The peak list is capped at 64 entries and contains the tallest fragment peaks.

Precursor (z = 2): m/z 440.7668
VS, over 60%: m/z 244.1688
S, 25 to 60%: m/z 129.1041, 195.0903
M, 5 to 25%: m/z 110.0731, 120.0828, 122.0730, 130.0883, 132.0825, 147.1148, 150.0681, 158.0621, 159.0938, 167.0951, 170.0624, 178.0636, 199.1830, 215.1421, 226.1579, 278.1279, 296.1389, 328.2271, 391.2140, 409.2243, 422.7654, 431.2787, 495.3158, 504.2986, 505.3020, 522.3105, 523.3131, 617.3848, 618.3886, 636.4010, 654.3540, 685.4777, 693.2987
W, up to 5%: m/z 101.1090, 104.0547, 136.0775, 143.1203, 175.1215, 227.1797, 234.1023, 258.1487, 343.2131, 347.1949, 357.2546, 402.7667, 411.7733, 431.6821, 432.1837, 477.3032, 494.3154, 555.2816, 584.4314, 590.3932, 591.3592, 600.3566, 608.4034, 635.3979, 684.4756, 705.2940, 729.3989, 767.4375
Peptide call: IIVSYGTK
Probability: 55%
Also possible: LLEYSKK (confidence 15%)
The fragments do not clearly separate these candidates.
Assigned peaks, assuming the first:
  101.1090 imm. K
  129.1041 y1-H2O
  130.0883 y1-NH3
  136.0775 imm. Y
  147.1148 y1
  199.1830 a2
  227.1797 b2
  555.2816 y5
  654.3540 y6
  767.4375 y7

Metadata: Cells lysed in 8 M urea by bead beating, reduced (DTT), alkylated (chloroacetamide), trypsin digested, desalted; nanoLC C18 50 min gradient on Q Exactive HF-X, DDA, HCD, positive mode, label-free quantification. Peptides were produced with trypsin as the protease. Fragmentation by HCD; spectra measured on Q Exactive HF-X.